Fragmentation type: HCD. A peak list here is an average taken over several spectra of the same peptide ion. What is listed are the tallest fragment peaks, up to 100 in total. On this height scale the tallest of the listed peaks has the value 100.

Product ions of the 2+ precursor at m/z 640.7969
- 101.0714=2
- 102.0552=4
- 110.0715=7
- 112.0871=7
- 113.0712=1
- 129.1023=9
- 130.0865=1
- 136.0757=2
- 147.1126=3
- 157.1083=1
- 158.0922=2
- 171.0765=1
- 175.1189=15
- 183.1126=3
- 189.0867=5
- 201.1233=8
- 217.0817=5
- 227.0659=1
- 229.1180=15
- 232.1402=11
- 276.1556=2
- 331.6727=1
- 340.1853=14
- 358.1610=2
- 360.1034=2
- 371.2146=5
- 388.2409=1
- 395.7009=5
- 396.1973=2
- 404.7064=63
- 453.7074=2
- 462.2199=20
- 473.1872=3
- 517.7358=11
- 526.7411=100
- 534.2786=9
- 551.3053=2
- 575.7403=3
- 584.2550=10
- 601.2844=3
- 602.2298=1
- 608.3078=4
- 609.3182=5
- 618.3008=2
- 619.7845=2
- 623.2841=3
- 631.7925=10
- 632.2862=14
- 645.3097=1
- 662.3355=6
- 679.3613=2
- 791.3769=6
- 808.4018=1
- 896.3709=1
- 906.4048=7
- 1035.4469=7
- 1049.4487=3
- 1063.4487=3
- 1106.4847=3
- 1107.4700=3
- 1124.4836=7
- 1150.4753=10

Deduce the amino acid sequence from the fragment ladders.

The 2+ precursor ion, m/z 640.7969, has neutral mass 1279.579 Da.

The y series goes from the C-terminus, and its starting value is water plus a proton (19.018):
y1 175.1189: +156.1011 = R
y2 232.1402: +57.0213 = G
y3 388.2409: +156.1007 = R
y4 551.3053: +163.0644 = Y
y5 679.3613: +128.0560 = Q
y6 808.4018: +129.0405 = E
From the last y ion up to MH+: 472.18 = a gap, left open

b ladder, read from the N-terminal end, beginning with a proton (1.007):
b2 229.1180: +228.1107 = a gap consistent with D + L/I, or E + V, or M + P
b3 358.1610: +129.0430 = E
b4 473.1872: +115.0262 = D
b5 602.2298: +129.0426 = E
b ion 1049.4487: +447.2189 = a gap, left open
Gap between the last b ion and the whole peptide (MH+, less water): 213.13 = a gap consistent with G + R, or N + V

These singly charged ions give only part of the sequence: [gap 228.1107]EDEQYRGR.

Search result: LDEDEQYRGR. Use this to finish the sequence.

LD weighs 228.111, for the gap of 228.1107.
Total: 1279.579 Da calculated, 1279.579 Da from the precursor.

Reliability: 99%
Interpreted peaks: 526.7411 -> y8²⁺, 404.7064 -> y6²⁺, 462.2199 -> y7²⁺, 229.1180 -> b2, 175.1189 -> y1, 340.1853 -> y5²⁺, 632.2862 -> precursor-NH3²⁺, 517.7358 -> y8-H2O²⁺, 232.1402 -> y2, 1150.4753 -> y9-NH3, 631.7925 -> precursor-H2O²⁺, 584.2550 -> y9²⁺, 534.2786 -> y4-NH3, 201.1233 -> a2, 1035.4469 -> y8-NH3, 906.4048 -> y7-NH3, 112.0871 -> imm. R-NH3, 662.3355 -> y5-NH3, 791.3769 -> y6-NH3, 395.7009 -> y6-H2O²⁺, 371.2146 -> y3-NH3, 102.0552 -> imm. E, 575.7403 -> y9-NH3²⁺, 473.1872 -> b4, 1049.4487 -> b8, 358.1610 -> b3, 136.0757 -> imm. Y, 158.0922 -> y1-NH3, 360.1034 -> int DED, 453.7074 -> y7-NH3²⁺, 396.1973 -> y6-NH3²⁺, 679.3613 -> y5, 551.3053 -> y4, 101.0714 -> imm. Q, 331.6727 -> y5-NH3²⁺, 602.2298 -> b5, 157.1083 -> y1-H2O, 388.2409 -> y3, 808.4018 -> y6